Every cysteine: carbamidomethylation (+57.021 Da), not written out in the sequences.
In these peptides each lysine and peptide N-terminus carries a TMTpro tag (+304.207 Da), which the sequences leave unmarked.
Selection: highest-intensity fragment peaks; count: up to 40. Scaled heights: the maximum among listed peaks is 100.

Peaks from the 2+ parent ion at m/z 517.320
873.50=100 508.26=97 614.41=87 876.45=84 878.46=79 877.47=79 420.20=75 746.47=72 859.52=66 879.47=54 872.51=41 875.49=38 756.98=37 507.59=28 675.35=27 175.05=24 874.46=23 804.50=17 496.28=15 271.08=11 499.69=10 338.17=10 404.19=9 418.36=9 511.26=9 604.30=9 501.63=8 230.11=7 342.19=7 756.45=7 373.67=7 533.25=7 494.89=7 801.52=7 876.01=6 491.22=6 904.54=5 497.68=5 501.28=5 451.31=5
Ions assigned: y1 (175.05), y2-NH3 (271.08), y3-NH3 (342.19), b1 (420.20), y5 (501.28), parent-H2O^2 (508.26), b2 (533.25), b3 (604.30), y6 (614.41), b4 (675.35), b5 (746.47), b6 (859.52)
Best match: DIAAAIR
Confidence: uncertain, 45%
Lower-ranked matches: DLAAALR [uncertain, 45%]

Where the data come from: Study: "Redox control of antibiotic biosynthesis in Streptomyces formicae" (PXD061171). The analysed material came from Streptomyces formicae. Experimental condition: material: whole-cell biomass; medium: SFM agar; time: 5 days growth. The protease used was trypsin. Acquisition: CID on Orbitrap Eclipse. Low-resolution MS/MS; allow 0.5 m/z on fragment masses.